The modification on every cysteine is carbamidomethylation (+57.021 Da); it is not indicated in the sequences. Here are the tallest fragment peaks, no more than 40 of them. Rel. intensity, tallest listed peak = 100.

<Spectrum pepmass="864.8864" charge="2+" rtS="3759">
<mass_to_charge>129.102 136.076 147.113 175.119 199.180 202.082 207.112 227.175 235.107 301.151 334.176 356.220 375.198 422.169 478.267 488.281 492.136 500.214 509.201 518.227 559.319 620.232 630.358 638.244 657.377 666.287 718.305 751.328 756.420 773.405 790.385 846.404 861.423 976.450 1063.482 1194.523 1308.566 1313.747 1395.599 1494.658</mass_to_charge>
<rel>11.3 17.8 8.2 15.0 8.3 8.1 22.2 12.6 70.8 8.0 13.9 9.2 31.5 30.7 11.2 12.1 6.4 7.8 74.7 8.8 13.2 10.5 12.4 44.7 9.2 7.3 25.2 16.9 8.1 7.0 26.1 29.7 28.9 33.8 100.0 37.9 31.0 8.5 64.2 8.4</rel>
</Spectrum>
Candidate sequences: {"YAVSNMSDACAAIAER": "near certain, 99%"}
PTMs: only the fixed ones | Formula: C70H113N21O26S2 | Calculated monoisotopic mass: 1727.7607 Da | Precursor error: -1.4 ppm | Cleavages seen: 13 of 15 | Protein's organism: Bacteroides intestinalis | Observed mass: 1727.758 Da | Order not shown by the fragments: Y1-A2, A14-E15
Assigned peaks: 136.076 = Y immonium, 175.119 = y1, 202.082 = int. SN, 207.112 = a2, 235.107 = b2, 301.151 = int. VSN, 334.176 = b3, 375.198 = y3, 488.281 = y4, 518.227 = b5-NH3, 559.319 = y5, 630.358 = y6, 666.287 = b6, 790.385 = y7, 861.423 = y8, 976.450 = y9, 1063.482 = y10, 1194.523 = y11, 1308.566 = y12, 1395.599 = y13, 1494.658 = y14

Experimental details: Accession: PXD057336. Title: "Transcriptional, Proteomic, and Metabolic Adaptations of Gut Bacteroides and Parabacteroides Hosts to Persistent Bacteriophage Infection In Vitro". For digestion, trypsin was used. Note that the data were acquired on Orbitrap Exploris 480 with HCD fragmentation.